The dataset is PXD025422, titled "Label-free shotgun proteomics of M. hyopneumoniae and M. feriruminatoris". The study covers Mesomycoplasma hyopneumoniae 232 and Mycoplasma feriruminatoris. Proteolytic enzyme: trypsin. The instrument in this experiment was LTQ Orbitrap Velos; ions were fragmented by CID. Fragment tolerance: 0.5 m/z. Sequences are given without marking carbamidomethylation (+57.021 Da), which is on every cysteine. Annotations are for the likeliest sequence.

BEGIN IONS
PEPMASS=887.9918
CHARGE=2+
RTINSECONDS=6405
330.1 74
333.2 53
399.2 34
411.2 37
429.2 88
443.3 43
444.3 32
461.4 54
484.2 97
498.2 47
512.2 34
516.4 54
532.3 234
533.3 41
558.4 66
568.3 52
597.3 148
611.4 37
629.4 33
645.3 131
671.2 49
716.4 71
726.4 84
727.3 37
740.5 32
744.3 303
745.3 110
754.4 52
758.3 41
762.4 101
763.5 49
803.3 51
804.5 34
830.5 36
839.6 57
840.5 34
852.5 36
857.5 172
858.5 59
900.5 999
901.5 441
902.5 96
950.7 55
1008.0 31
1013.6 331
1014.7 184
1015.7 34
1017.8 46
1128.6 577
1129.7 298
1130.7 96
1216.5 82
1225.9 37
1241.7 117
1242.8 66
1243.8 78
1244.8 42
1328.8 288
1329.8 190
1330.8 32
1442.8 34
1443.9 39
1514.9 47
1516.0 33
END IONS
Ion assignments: 333.2: y2, 461.4: y3, 532.3: y4, 645.3: y5, 716.4: y6, 803.3: y7, 900.5: y8, 1013.6: y9, 1128.6: y10, 1241.7: y11, 1328.8: y12, 1514.9: y14, 762.4: b7, 1130.7: b11, 1243.8: b12, 1442.8: b14, 443.3: y3-H2O, 429.2: b4-H2O, 516.4: b5-H2O, 629.4: b6-H2O, 744.3: b7-H2O, 857.5: b8-H2O, 533.3: y4 M+1, 745.3: b7-H2O M+1, 763.5: b7 M+1, 858.5: b8-H2O M+1, 901.5: y8 M+1, 1014.7: y9 M+1, 1129.7: y10 M+1, 1242.8: y11 M+1, 1244.8: b12 M+1, 1329.8: y12 M+1, 1516.0: y14 M+1
Interpretation: FISVSLDLPSAIAQWK
Conf.: 0.99
Mods: none
Molecular formula: C84H131N19O23
Share of listed intensity explained: 77%
Bonds covered: 12 of 15
Taxon: Mesomycoplasma hyopneumoniae
Order not fixed by the main ion series: F1-I2, S3-V4, W15-K16